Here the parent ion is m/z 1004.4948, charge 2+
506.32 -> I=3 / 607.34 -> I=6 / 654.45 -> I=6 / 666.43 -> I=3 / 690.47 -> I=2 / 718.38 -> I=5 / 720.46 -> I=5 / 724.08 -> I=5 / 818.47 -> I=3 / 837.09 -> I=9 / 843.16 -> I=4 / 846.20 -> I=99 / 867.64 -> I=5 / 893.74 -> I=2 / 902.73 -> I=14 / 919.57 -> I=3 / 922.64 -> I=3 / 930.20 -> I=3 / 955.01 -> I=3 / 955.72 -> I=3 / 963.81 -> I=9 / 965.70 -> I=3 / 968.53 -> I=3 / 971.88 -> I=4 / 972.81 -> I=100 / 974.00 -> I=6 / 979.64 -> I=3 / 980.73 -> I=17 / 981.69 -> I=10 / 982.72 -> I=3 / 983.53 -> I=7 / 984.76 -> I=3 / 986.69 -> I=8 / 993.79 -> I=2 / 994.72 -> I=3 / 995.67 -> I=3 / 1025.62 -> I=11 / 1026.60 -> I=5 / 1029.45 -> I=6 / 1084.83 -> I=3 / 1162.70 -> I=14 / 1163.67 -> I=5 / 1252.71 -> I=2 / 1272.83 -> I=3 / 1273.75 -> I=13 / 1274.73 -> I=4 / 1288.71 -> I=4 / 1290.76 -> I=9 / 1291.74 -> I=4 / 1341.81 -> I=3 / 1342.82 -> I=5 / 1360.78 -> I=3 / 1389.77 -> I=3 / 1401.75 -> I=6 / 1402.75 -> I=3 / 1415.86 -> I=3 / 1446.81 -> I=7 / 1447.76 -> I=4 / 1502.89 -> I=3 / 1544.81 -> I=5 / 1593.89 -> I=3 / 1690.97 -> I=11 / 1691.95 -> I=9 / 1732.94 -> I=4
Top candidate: GM[Oxidation]IPFGVQHGTFLTTEEK
Probability: 0.99
Formula: C90H138N22O28S
Explained intensity: 55%
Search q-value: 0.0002
Species: Chlamydomonas reinhardtii
Precursor neutral mass: 2006.975 Da
Residues the ladder does not order: G1-M2, T15-E16, E17-K18
Assignments: 846.20 = y15²⁺; 1162.70 = y10; 902.73 = y16²⁺; 1273.75 = y11-NH3; 1025.62 = y9; 1690.97 = y15; 837.09 = y15-H2O²⁺; 1290.76 = y11; 1691.95 = y15 isotope; 1446.81 = y13; 983.53 = b9; 607.34 = y5; 1401.75 = b13; 1163.67 = y10 isotope; 1026.60 = y9 isotope; 724.08 = y13²⁺; 718.38 = b7; 867.64 = y7; 720.46 = y6; 1288.71 = b12; 1291.74 = y11 isotope; 1447.76 = y13 isotope; 1732.94 = b16; 1274.73 = y11-NH3 isotope; 1402.75 = b13 isotope; 1502.89 = b14; 506.32 = y4; 818.47 = a8; 1389.77 = y12; 1593.89 = y14; 968.53 = y8; 690.47 = a7

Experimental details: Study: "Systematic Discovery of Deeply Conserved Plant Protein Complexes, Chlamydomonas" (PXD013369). organism=Chlamydomonas reinhardtii. Protease used: trypsin. MS2 resolution: low (0.5 m/z tolerance).